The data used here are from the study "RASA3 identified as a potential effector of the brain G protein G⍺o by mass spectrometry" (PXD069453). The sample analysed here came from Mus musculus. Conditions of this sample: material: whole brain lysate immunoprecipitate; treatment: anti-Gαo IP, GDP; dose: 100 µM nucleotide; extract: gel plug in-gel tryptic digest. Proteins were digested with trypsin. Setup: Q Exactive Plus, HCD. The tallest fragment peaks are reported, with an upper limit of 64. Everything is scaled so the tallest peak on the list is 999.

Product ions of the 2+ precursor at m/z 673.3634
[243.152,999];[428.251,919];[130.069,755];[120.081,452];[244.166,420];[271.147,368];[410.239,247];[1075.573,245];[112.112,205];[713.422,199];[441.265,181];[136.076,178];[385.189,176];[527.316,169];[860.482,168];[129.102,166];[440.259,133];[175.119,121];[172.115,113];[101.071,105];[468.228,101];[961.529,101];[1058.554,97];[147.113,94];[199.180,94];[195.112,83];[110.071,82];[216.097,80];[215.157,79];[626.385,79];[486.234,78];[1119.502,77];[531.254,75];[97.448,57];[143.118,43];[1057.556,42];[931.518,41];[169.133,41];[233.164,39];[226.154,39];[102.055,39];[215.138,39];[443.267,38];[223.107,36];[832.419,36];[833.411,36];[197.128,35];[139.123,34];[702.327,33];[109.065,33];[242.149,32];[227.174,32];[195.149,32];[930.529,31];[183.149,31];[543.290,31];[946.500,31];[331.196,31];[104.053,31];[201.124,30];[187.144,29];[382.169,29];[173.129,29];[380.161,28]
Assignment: (+26)-IMNTFSVVPSPK
P(correct): 0.85
Next best: nothing close
PTMs: an acetaldehyde adduct on the N-terminus; Backbone bonds with an ion: 10 of 11; Neutral mass: 1344.712 Da
Fragment matches: 104.053: imm M | 112.112: a1 | 120.081: imm F | 129.102: y1-H2O | 147.113: y1 | 169.133: int. VP-CO | 197.128: int. VP | 216.097: int. NT | 226.154: y2-H2O | 243.152: a2 | 244.166: y2 | 271.147: b2 | 331.196: y3 | 385.189: b3 | 410.239: y4-H2O | 428.251: y4 | 468.228: b4-H2O | 486.234: b4 | 527.316: y5 | 626.385: y6 | 702.327: b6-H2O | 713.422: y7 | 860.482: y8 | 961.529: y9 | 1057.556: y10-H2O | 1058.554: y10-NH3 | 1075.573: y10